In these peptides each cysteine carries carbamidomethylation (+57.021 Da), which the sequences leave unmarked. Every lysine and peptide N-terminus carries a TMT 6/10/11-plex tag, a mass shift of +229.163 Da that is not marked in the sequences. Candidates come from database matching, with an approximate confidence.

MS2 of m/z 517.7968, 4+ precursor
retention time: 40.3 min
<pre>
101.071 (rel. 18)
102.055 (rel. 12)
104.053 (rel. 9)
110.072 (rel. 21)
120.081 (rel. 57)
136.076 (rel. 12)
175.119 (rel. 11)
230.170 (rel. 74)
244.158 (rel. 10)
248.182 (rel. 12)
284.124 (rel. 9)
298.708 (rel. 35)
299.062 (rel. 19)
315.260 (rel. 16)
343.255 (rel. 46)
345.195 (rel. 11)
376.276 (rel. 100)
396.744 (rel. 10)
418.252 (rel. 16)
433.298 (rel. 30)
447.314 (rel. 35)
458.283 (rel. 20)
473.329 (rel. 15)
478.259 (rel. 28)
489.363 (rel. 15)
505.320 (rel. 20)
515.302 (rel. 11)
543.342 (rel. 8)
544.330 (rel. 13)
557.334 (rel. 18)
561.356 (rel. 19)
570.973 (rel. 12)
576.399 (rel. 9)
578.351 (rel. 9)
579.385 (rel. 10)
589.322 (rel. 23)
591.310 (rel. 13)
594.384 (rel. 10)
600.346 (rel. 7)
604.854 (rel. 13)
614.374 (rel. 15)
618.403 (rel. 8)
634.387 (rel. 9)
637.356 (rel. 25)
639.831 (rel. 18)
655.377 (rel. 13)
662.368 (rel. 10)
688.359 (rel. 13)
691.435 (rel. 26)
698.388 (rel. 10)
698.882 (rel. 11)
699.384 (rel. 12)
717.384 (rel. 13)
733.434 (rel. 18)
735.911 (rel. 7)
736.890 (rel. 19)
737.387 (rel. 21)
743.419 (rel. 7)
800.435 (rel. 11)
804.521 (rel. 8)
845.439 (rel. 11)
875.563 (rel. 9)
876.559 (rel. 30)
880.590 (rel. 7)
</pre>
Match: LDGFPPGRPSPDNLK (very strong, 99%)
PTMs: only the fixed ones | Formula: C88[13C]8H152N22[15N]2O26 | Calculated monoisotopic mass: 2067.1519 Da | Precursor error: +3.0 ppm | Cleavages seen: 7 of 14 | Protein: Extracellular matrix protein 1 (Ecm1, Q62894) | Measured neutral mass: 2067.158 Da
What each peak is: 120.08 -> immonium F, 230.17 -> cleaved tag, 315.26 -> a1, 343.26 -> b1, 376.28 -> y1, 458.28 -> b2, 489.36 -> y2, 515.30 -> b3, 655.38 -> y10^2, 662.37 -> b4

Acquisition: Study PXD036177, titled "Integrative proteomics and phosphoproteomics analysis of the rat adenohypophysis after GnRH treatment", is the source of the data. Source species: Rattus norvegicus. Recorded for this sample: material: adenohypophysis; multiplexed conditions: negative control and GnRH (gonadorelin) treated. Proteins were subjected to digestion with trypsin. The measurements used Q Exactive HF as the mass spectrometer and HCD for fragmentation.